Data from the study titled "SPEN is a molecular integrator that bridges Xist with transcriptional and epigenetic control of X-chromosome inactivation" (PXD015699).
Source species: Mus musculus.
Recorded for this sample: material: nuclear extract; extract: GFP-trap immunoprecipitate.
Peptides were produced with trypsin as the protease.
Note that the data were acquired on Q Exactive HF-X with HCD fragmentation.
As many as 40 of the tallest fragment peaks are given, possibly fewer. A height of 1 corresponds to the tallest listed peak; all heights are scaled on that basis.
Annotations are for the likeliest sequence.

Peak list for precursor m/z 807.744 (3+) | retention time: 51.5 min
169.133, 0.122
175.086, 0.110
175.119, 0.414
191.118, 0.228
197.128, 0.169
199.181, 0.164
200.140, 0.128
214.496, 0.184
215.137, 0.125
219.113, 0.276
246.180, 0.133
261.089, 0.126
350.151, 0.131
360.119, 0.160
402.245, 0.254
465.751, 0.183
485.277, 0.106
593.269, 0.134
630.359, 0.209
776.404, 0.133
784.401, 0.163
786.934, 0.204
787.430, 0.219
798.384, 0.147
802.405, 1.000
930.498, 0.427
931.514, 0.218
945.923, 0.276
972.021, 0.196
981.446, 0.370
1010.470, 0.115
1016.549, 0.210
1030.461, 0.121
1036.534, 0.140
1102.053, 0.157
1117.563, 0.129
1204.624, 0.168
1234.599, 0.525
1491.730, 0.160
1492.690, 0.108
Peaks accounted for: [(175.119, "y(1)"), (191.118, "a(2)"), (219.113, "b(2)"), (261.089, "int(ME)"), (350.151, "b(3)"), (402.245, "y(3)"), (465.751, "y(8) 2+"), (630.359, "y(5)"), (784.401, "y(7)-H2O"), (802.405, "y(7)"), (930.498, "y(8)"), (972.021, "y(18) 2+"), (1036.534, "y(19) 2+"), (1102.053, "y(20) 2+"), (1117.563, "b(10)"), (1491.730, "b(14)")]
Candidate: AFMEPLRSNASTSVKGDLDLNR - fairly high, 90%
Matched intensity: 49%; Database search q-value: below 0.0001; Protein match: Probable JmjC domain-containing histone demethylation protein 2C (Jmjd1c, Q69ZK6)